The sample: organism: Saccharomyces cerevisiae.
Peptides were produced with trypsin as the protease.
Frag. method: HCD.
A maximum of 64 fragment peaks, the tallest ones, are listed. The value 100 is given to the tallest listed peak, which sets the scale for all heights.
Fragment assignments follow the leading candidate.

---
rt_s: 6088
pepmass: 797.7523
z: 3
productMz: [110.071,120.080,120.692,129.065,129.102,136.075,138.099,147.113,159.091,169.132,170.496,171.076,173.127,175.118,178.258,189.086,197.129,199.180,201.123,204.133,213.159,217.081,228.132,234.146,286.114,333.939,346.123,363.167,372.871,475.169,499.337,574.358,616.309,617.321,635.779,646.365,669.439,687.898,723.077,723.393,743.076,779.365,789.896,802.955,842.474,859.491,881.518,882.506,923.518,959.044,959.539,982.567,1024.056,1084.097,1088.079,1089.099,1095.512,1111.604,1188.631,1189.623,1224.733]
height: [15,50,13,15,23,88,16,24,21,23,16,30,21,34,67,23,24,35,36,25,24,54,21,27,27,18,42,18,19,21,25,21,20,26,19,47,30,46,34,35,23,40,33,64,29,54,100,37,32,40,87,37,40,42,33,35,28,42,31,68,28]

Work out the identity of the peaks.
ion	m/z
y1 +K	147.113
y2 +S	234.146
y5 +VQL	574.358
y11^2+	646.365
y14^2+ +VVD	802.955
y15^2+ +I	859.491
y16^2+ +Q	923.518
y17^2+ +A	959.044
y19^2+ +EE	1088.079
b2 +TD	217.081
b3 +E	346.123
b4 +E	475.169
y1-18	129.102
a2	189.086
Imm-Y	136.075
y17^2+ 13C	959.539

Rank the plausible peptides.
TDEEAQIVVDSLRPYTVQLSK (near certain)

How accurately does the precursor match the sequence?
Using the theoretical m/z of 797.7516, one obtains an error of +0.9 ppm.

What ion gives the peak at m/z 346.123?
It is b3 at m/z 346.123: the first 3 residues (TDE), charge 1+.